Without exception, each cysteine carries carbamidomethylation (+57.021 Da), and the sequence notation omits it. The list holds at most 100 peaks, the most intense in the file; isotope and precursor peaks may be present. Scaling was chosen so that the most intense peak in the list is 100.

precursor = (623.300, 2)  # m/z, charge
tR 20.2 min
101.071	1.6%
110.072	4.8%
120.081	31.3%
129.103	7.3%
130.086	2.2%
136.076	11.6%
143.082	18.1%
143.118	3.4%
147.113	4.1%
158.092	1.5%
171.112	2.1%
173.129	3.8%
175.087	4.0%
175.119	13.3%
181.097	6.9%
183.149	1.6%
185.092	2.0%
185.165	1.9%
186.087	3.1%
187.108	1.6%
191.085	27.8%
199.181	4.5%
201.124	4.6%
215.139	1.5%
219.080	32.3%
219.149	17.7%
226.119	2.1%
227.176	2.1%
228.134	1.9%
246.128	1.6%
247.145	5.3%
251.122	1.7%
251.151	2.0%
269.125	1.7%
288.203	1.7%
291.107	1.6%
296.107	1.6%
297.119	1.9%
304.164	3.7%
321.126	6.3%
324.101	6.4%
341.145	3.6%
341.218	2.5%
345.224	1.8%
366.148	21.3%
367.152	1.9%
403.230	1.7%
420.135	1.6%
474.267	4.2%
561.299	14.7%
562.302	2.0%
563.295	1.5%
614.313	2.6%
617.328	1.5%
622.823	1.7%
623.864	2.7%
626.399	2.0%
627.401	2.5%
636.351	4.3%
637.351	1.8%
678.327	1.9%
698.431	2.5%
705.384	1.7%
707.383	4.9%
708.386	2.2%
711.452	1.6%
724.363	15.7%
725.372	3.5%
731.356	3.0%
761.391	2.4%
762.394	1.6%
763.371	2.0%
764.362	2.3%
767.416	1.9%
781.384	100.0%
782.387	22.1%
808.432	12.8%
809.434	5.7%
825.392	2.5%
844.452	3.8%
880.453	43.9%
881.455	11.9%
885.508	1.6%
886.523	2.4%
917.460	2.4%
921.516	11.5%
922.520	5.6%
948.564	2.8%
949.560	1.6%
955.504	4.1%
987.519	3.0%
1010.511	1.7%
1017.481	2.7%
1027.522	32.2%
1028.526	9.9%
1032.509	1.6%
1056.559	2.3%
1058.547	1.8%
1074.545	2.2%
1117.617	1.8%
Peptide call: SMFVGYSAVER
Match probability: 0.99
Alternative assignments: none in contention
Modifications: none | Elemental formula: C55H84N14O17S | Calculated mass: 1244.5860 Da | Explained intensity: 65% | Bonds covered: 9 of 10 | Protein match: CinA-like protein (VC_1252, Q9KSK4) | Location: 393-403 | Protein's organism: Vibrio cholerae | Measured neutral mass: 1244.585 Da | Stretches of unproven order: S1-M2
Annotated peaks:
imm. F	120.081
imm. Y	136.076
int AV-CO	143.118
y1-NH3+	158.092
int AV	171.112
y1+	175.119
a2+	191.085
b2+	219.080
int FV-CO	219.149
int FV	247.145
y2+	304.164
b3+	366.148
b3+ 13C	367.152
y3+	403.230
y4+	474.267
y5+	561.299
y5+ 13C	562.302
y6+	724.363
y6+ 13C	725.372
y7-H2O+	763.371
y7-NH3+	764.362
y7+	781.384
y7+ 13C	782.387
y8+	880.453
y8+ 13C	881.455
y9+	1027.522
y9+ 13C	1028.526

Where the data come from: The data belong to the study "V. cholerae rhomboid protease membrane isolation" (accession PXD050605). The origin of the sample is Vibrio cholerae O1 biovar El Tor str. N16961. Sample conditions: strain: N16961; material: membrane fraction; fraction: gel band 10. Protease for the digest: trypsin. Spectra from Orbitrap Fusion Lumos.